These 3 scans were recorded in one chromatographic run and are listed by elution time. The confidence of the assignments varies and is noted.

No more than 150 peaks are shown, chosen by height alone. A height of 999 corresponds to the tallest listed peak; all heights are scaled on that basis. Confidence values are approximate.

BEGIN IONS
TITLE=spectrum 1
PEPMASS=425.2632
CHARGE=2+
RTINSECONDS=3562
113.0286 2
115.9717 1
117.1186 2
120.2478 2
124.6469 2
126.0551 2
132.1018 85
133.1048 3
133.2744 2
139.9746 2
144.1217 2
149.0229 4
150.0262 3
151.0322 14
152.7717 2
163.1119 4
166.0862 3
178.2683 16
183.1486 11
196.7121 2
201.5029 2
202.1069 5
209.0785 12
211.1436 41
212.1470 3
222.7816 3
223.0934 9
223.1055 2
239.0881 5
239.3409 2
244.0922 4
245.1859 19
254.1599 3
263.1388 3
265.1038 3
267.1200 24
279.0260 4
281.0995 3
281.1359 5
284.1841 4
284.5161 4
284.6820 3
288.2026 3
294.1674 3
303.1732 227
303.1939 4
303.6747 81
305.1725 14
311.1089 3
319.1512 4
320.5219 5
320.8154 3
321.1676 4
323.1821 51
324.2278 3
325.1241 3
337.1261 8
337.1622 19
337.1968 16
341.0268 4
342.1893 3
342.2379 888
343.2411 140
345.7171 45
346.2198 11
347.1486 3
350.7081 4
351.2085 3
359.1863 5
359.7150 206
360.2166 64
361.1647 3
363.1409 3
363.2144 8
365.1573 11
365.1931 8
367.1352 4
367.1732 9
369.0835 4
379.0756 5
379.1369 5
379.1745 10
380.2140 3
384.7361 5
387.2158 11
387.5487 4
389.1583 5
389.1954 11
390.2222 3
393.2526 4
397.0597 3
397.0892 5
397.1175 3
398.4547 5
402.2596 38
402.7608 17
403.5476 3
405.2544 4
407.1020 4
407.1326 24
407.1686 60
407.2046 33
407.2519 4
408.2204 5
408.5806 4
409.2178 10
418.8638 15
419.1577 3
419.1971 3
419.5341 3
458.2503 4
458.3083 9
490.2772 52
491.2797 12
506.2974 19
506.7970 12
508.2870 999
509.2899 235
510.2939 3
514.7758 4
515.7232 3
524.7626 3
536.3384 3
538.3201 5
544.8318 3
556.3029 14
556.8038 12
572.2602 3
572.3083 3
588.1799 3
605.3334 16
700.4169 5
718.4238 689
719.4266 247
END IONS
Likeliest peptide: not identified

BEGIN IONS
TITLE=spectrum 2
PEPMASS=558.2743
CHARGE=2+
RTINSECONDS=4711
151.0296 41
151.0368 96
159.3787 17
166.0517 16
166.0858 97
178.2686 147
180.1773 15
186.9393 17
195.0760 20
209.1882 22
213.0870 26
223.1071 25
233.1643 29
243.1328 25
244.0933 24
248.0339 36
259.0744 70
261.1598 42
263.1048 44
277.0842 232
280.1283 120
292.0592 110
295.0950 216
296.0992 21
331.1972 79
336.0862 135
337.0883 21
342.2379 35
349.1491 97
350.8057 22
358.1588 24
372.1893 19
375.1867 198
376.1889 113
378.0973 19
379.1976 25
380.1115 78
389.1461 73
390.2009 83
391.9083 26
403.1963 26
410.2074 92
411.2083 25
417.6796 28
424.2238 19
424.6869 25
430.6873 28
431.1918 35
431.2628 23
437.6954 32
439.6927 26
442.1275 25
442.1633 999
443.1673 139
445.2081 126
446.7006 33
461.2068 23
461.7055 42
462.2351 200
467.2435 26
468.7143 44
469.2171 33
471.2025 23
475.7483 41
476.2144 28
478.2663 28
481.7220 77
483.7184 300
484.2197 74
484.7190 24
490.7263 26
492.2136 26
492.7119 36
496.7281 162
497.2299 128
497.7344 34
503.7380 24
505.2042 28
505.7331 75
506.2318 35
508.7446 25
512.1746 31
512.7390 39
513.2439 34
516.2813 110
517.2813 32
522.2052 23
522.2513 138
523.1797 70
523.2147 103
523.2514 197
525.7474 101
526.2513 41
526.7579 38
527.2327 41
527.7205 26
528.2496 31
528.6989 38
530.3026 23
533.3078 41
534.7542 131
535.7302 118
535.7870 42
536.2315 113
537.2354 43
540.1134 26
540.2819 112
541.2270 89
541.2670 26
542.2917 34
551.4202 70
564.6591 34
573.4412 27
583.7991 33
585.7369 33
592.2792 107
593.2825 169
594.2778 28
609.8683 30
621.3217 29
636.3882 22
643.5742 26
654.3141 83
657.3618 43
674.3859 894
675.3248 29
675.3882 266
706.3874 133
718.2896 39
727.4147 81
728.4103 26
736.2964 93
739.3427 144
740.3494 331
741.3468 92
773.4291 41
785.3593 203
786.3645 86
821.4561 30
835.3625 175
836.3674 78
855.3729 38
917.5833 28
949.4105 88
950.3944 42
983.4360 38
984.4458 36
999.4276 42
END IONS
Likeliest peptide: NYALVIFEM[+15.9949] (prob. 65%)
What each peak is: 166.05 (y1+) | 295.10 (y2+) | 442.16 (y3+) | 654.31 (y5+) | 349.15 (b3+) | 462.24 (b4+) | 674.39 (b6+) | 821.46 (b7+) | 277.08 (y2-H2O+) | 537.24 (y4-H2O+) | 445.21 (b4-NH3+) | 657.36 (b6-NH3+) | 372.19 (int(IFE-H2O)) | 390.20 (int(IFE)) | 296.10 (y2+ isotope) | 443.17 (y3+ isotope) | 675.39 (b6+ isotope)
Likely interfering peptide: M[+15.9949]YPAIFDQL (2+), giving 375.19 (y3+) | 522.25 (y4+) | 592.28 (b5+) | 739.34 (b6+)

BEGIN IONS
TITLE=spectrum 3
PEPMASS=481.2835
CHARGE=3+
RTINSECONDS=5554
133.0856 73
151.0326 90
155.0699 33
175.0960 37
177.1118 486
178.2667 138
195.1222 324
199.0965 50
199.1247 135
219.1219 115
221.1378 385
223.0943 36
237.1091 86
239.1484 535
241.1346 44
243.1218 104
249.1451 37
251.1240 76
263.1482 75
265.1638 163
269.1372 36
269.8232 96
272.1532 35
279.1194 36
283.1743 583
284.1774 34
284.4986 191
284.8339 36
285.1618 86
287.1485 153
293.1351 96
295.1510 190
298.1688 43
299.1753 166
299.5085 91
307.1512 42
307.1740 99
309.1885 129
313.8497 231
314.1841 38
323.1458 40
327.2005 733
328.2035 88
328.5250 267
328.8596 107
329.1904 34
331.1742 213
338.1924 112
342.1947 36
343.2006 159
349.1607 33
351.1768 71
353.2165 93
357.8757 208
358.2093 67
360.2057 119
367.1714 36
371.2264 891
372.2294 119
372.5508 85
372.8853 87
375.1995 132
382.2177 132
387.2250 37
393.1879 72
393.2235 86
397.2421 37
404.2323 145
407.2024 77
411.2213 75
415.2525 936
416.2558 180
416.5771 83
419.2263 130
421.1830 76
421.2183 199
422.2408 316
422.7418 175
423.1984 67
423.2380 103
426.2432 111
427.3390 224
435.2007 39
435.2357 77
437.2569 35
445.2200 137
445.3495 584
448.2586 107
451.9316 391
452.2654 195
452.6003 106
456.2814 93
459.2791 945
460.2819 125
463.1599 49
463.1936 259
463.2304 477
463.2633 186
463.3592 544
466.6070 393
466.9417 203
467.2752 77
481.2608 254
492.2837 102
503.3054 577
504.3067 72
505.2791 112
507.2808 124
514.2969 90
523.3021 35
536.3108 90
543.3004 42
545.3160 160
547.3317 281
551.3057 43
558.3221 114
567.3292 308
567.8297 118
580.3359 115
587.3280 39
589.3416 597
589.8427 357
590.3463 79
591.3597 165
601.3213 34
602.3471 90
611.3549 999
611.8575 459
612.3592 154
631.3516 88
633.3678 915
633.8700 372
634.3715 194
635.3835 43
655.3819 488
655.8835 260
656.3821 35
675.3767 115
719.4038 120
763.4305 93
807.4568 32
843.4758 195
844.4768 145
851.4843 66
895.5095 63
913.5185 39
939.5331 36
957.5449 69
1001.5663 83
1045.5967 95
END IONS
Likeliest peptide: unknown

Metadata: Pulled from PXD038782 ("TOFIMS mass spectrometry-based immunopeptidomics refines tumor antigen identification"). Source organism: Homo sapiens. The study implements ion mobility timsTOF mass spectrometry for immunopeptidomics of HLA-presented peptides and compares it with orbitrap-based immunopeptidomics on benign and malignant primary samples of solid tissue and hematological origin. Benign tissue immunopeptidomes were used to build reference databases and to identify tumor antigens. Recorded for this sample: extract: HLA ligand immunoaffinity purification; method: Orbitrap Fusion Lumos DDA. No protease step here; the peptides were measured undigested. For these spectra the fragmentation method was CID.